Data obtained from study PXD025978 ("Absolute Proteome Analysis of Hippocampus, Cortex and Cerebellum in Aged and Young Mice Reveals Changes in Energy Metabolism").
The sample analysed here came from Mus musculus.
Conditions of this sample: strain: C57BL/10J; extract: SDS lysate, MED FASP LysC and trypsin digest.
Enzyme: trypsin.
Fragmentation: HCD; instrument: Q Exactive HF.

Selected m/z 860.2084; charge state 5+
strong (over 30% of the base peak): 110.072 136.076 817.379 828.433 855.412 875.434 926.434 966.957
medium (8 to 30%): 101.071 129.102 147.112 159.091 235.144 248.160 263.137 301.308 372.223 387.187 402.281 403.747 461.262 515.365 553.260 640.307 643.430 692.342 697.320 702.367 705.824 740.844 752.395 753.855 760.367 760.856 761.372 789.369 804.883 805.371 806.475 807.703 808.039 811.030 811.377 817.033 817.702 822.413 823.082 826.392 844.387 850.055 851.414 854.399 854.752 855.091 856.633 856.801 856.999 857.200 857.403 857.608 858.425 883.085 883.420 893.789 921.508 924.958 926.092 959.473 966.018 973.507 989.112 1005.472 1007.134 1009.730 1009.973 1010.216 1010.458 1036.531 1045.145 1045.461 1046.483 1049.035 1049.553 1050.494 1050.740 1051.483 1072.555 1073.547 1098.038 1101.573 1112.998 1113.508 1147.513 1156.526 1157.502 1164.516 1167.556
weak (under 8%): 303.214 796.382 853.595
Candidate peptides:
1) VYTDVNTHRPREYWDYESHVVEWGNQDDYQLVRK	very high, 99%
Molecular formula: C192H274N54O60
Monoisotopic mass: 4296.0049 Da
Precursor error: +0.2 ppm
Explained intensity: 45%
Bond coverage: 18 of 33
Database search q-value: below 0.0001
Source protein: Casein kinase II subunit alpha (Csnk2a1, Q60737)
Location: 11-44
Taxon: Mus musculus
Residues the ladder does not order: V1-Y2, T3-D15, Y16-E17, W23-G24
Labelled peaks:
136.076,immonium Y
926.434,b22³⁺+i
875.434,y14²⁺
817.379,y13-NH3²⁺
110.072,immonium H
966.957,b15²⁺
857.200,precursor-NH3⁵⁺+2i
856.999,precursor-NH3⁵⁺+i
1113.508,b17²⁺+i
761.372,y12²⁺
857.403,precursor-NH3⁵⁺+3i
643.430,y5
1156.526,b18²⁺
883.420,b21³⁺+i
235.144,a2
1007.134,b24³⁺
129.102,y1-H2O
924.958,y15²⁺
515.365,y4
850.055,b20³⁺
926.092,b22³⁺
817.033,b19³⁺
1036.531,y8
147.112,y1
856.801,precursor-NH3⁵⁺
403.747,y6²⁺
1112.998,b17²⁺
806.475,y6
1147.513,b18-H2O²⁺
101.071,immonium Q
402.281,y3
1164.516,b28³⁺
461.262,y7²⁺
883.085,b21³⁺
1045.145,b25³⁺
159.091,immonium W
263.137,b2
921.508,y7
303.214,y2